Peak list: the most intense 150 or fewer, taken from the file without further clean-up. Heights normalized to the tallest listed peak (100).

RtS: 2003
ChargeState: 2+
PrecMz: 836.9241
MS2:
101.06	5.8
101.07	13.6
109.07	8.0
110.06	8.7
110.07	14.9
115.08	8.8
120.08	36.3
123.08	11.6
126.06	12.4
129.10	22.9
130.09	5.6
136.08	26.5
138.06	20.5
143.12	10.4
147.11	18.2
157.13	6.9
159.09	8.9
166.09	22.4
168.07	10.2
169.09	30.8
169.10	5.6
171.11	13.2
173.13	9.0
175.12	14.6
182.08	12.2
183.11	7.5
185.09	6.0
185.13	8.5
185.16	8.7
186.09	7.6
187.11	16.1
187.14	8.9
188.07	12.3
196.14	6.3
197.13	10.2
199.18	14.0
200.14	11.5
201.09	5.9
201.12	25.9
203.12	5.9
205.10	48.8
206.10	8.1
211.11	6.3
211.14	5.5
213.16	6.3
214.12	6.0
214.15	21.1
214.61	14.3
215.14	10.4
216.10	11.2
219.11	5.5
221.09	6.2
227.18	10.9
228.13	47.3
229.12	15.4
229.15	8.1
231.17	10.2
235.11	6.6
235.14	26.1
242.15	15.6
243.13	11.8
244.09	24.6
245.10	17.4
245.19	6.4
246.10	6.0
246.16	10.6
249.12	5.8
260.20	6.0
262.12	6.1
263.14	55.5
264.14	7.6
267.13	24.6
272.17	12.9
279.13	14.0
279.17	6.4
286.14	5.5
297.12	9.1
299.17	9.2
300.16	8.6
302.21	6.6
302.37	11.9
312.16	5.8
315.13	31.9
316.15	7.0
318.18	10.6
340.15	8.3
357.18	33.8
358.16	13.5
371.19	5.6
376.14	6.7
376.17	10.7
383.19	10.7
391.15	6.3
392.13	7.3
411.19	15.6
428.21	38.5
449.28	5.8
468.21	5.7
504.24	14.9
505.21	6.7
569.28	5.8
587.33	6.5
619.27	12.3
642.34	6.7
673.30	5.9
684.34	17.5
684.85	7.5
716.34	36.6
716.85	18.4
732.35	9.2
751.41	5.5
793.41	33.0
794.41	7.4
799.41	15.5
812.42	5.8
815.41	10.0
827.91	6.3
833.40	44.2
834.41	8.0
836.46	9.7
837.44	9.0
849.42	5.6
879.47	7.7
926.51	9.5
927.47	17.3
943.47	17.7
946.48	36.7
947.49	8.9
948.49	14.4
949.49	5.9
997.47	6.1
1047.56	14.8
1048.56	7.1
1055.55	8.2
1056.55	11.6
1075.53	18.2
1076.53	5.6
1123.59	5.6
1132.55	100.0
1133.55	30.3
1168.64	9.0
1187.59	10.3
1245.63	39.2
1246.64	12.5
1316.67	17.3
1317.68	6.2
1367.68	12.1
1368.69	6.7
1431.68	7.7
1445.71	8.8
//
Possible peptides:
  INEALGEITLDEEAR (secure, 99%)
Modifications: none
Molecular formula: C70H117N19O28
Calculated mass: 1671.8315 Da
Intensity explained: 31%
Order not fixed by the main ion series: I1-N2
Peaks accounted for: 175.12: y1 +R; 246.16: y2 +A; 504.24: y4 +EE; 619.27: y5 +D; 732.35: y6 +L; 833.40: y7 +T; 946.48: y8 +I; 1075.53: y9 +E; 1132.55: y10 +G; 1245.63: y11 +L; 1316.67: y12 +A; 1445.71: y13 +E; 228.13: b2 +IN; 357.18: b3 +E; 428.21: b4 +A; 211.11: b2-17; 340.15: b3-17; 411.19: b4-17; 200.14: a2; 242.15: internal-ALG; 297.12: internal-NEA-18; 300.16: internal-LGE; 315.13: internal-NEA; 358.16: internal-LDE; 371.19: internal-EALG; 834.41: y7 isotope; 947.49: y8 isotope; 1076.53: y9 isotope; 1133.55: y10 isotope; 1246.64: y11 isotope; 1317.68: y12 isotope

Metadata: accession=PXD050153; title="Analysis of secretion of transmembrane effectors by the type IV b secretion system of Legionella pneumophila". Species sampled: Legionella pneumophila. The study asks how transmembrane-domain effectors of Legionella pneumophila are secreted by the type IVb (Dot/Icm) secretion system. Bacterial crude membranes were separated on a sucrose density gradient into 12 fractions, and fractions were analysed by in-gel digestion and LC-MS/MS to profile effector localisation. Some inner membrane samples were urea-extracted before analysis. The proteins had been digested by trypsin. For these measurements the instrument was Q Exactive and fragmentation was done by HCD.